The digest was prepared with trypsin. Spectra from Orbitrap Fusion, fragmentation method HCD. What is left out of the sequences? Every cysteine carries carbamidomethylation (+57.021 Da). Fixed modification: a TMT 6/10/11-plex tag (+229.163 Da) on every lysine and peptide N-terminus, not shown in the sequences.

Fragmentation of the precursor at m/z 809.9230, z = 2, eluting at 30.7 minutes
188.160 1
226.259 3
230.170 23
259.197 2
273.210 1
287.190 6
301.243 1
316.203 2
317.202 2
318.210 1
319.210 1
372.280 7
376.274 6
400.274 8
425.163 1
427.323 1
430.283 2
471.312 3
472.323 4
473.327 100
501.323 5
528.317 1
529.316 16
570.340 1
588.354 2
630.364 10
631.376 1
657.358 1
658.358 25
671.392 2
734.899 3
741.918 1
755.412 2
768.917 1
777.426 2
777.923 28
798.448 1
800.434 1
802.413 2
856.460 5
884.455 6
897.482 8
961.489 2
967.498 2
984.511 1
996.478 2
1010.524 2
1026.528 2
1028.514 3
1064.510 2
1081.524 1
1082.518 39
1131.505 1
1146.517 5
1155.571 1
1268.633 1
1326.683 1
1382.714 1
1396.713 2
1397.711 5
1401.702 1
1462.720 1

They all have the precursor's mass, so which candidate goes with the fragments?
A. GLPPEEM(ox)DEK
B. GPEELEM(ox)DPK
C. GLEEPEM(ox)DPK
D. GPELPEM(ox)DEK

The peptide is GLEEPEM(ox)DPK (C). Totals of matched b and y ions: 3 for A, 7 for B, 11 for C and 2 for D.

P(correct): 0.99
Identified fragments:
* 473.327 = y2+
* 1082.518 = b8-CH4SO+
* 777.923 = precursor-CH4SO++
* 658.358 = b4+
* 230.170 = intact tag
* 529.316 = b3+
* 630.364 = a4+
* 400.274 = b2+
* 897.482 = y6-CH4SO+
* 372.280 = a2+
* 287.190 = b1+
* 884.455 = b6+
* 376.274 = y1+
* 1146.517 = b8+
* 501.323 = a3+
* 856.460 = a6+
* 755.412 = b5+
* 1026.528 = y7-CH4SO+
* 588.354 = y3+
* 961.489 = y6+
* 671.392 = y4-CH4SO+
* 259.197 = a1+
* 1155.571 = y8-CH4SO+
* 800.434 = y5-CH4SO+
* 570.340 = y3-H2O+